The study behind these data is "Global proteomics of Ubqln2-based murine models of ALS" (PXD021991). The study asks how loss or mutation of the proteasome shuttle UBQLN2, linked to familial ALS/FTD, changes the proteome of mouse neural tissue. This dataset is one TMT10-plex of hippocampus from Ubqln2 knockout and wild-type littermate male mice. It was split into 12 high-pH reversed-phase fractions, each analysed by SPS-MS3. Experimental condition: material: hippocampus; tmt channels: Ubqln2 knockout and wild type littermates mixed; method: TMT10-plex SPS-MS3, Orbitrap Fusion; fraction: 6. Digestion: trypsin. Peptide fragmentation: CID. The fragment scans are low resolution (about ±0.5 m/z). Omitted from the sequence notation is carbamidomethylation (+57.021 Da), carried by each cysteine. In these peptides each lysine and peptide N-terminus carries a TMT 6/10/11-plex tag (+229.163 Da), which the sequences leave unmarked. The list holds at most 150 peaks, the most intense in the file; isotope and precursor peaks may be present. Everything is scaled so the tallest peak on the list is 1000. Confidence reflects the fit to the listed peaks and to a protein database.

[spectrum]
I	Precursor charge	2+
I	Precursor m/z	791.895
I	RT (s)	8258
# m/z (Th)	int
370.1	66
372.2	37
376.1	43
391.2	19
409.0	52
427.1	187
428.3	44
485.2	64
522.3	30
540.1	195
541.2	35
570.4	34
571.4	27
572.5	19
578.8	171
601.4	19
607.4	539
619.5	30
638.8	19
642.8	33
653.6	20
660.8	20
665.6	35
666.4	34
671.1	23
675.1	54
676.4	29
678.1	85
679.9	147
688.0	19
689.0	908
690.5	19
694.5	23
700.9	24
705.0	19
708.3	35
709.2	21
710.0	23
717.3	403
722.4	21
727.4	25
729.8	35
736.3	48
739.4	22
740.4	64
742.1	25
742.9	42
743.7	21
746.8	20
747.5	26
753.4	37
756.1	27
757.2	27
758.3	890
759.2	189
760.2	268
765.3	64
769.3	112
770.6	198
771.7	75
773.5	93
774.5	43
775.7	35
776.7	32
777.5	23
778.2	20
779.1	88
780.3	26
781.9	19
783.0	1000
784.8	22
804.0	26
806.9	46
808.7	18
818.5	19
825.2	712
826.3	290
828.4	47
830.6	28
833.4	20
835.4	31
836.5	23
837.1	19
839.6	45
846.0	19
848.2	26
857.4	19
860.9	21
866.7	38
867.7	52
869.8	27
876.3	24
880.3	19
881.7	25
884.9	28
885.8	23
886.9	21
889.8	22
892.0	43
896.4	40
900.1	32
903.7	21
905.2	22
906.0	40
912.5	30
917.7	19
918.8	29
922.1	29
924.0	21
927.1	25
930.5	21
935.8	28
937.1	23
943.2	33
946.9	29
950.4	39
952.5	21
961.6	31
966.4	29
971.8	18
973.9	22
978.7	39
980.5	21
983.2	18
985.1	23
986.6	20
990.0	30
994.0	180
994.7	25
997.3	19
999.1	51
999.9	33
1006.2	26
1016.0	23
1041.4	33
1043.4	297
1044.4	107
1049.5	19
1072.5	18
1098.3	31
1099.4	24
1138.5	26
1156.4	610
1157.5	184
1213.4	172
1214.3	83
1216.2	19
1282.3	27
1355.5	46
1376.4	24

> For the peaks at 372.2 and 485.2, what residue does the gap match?
A residue mass of 113.1, that of leucine or isoleucine (L/I), matches the observed gap of 113.0.

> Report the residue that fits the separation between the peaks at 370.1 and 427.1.
It works out to 57.0, which fits glycine (G) (residue mass 57.0).

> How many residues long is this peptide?
A total of 14 residues.

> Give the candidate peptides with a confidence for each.
AALDGTPGMIGYGM
Assignment confidence: confident, 99%

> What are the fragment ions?
y3 at 370.1, b2 at 372.2, y4-18 at 409.0, y4 at 427.1, y4 13C at 428.3, b3 at 485.2, y5 at 540.1, y5 13C at 541.2, y6 at 671.1, b6 at 758.3, b6 13C at 759.2, prec-18^2 at 783.0, y8 at 825.2, y8 13C at 826.3, b9 at 1043.4, b9 13C at 1044.4, y11 at 1098.3, y11 13C at 1099.4, b10-18 at 1138.5, b10 at 1156.4, b10 13C at 1157.5, b11 at 1213.4, b11 13C at 1214.3

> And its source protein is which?
Dihydropteridine reductase (QDPR, P09417, Homo sapiens), residues 139 to 152; number of other genes with the same peptide: 1.

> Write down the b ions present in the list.
b2, b3, b6, b9, b10 and b11.

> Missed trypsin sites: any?
Zero missed sites.

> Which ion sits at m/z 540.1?
At m/z 540.1: y5, corresponding to the last 5 residues (IGYGM), charge 1+.